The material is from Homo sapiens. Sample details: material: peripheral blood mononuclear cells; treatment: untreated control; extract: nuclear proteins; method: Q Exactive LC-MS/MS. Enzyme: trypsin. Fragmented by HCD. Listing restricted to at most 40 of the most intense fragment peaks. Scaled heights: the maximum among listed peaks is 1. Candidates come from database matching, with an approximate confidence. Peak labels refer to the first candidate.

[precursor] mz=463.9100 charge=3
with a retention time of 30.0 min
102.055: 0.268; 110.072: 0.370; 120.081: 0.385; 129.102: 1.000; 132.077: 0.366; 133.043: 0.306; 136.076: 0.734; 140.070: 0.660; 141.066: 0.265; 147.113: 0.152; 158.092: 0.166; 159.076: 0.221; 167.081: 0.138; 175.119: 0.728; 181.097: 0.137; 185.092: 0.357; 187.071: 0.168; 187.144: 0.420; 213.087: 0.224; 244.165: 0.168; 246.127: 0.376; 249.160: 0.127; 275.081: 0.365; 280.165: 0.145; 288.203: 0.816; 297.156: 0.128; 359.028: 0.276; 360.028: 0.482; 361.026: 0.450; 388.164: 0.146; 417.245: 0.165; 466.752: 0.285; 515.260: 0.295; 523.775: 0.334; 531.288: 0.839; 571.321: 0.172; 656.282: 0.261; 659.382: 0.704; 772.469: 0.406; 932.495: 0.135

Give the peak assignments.
a1+	102.06
immonium C(cam)	133.04
y1-NH3+	158.09
y1+	175.12
b2-H2O+	213.09
y2+	288.20
int(INC[Carbamidomethyl])	388.16
y3+	417.25
y7++	466.75
y8-NH3++	515.26
y8++	523.78
y4+	531.29
y5+	659.38
y6+	772.47
y7+	932.50

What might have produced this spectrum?
ETINC[Carbamidomethyl]LKNEIR 99%